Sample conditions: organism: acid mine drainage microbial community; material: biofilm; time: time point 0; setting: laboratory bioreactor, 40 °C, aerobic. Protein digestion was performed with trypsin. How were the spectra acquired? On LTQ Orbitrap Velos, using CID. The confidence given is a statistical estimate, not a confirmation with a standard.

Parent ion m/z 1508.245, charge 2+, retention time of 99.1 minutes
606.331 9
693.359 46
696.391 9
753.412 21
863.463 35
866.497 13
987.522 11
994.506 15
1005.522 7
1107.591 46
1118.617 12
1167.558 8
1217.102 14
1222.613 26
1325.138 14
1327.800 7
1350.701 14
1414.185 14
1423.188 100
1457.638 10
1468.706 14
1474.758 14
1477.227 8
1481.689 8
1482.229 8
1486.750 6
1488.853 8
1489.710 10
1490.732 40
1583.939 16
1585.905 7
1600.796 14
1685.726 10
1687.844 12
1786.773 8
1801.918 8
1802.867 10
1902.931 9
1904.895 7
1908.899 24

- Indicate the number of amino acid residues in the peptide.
  Its length is 30 residues.

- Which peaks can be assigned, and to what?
    606.331 y(6)
  693.359 y(7)
  753.412 b(8)
  863.463 y(9)
  866.497 b(9)
  994.506 y(10)
  1107.591 y(11)
  1167.558 y(23) 2+
  1217.102 y(24) 2+
  1222.613 y(12)
  1325.138 y(26) 2+
  1350.701 y(13)
  1414.185 y(28)-H2O 2+
  1423.188 y(28) 2+
  1600.796 y(15)
  1687.844 y(16)
  1902.931 y(18)
  1908.899 b(19)

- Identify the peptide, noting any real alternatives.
  GIPVSQ[+0.9840]VAIGSCTNSSYKDLMGISAVMTGK
Probability: 0.95
Also possible: none

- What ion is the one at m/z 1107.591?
  m/z 1107.591 is labelled y(11), which refers to the last 11 residues (LMGISAVMTGK), charge 1+.

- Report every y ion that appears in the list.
  y6, y7, y9, y10, y11, y12, y13, y15, y16, y18, y23, y24, y26 and y28.